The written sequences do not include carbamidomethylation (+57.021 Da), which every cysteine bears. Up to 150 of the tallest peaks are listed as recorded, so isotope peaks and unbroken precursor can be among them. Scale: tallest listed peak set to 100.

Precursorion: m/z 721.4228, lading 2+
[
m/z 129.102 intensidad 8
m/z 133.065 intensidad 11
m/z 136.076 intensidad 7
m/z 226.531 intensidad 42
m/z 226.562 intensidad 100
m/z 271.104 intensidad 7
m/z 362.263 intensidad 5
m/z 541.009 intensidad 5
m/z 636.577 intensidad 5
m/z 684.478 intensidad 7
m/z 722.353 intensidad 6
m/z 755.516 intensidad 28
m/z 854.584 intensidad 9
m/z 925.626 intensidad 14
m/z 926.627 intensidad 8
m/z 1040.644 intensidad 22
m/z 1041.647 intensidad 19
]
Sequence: GSSGIDAVAILAVLR (confidence 90%)
PTMs: none
Chemical formula: C63H112N18O20
Bond coverage: 5 of 14
Measured neutral mass: 1440.831 Da
Fragment ions:
684.478 y6+
755.516 y7+
854.584 y8+
925.626 y9+
1040.644 y10+
271.104 b4-H2O+
926.627 y9+ isotope
1041.647 y10+ isotope

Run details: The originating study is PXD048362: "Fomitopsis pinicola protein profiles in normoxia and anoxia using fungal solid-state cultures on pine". Organism: Fomitopsis pinicola. Proteins were subjected to digestion with trypsin. Tandem mass spectra were obtained on Orbitrap Exploris 480.